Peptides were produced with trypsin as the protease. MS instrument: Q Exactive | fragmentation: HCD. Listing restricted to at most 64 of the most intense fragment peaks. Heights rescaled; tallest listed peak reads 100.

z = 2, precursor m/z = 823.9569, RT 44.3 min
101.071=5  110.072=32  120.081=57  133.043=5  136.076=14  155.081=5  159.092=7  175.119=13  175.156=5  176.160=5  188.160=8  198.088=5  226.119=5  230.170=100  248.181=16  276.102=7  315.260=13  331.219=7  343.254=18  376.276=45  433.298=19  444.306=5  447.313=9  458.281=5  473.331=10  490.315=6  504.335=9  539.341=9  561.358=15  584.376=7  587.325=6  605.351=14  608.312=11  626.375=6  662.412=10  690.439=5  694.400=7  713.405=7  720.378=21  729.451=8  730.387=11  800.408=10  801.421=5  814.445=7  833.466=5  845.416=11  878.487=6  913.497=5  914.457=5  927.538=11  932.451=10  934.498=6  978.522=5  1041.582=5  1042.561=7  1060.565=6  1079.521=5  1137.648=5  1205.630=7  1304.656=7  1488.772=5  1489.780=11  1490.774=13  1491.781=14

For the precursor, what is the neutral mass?
Subtract 1.00728 from the m/z and multiply the result by 2: 1645.899 Da.

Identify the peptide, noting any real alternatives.
[TMT6plex]-LFDDLTSSYK[TMT6plex] (0.99)

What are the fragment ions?
120.081 -> imm F; 136.076 -> imm Y; 230.170 -> whole tag; 315.260 -> a1+; 343.254 -> b1+; 376.276 -> y1+; 539.341 -> y2+; 605.351 -> b3+; 626.375 -> y3+; 713.405 -> y4+; 720.378 -> b4+; 814.445 -> y5+; 833.466 -> b5+; 927.538 -> y6+; 934.498 -> b6+; 1042.561 -> y7+; 1304.656 -> y9+

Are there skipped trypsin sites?
Count: 0.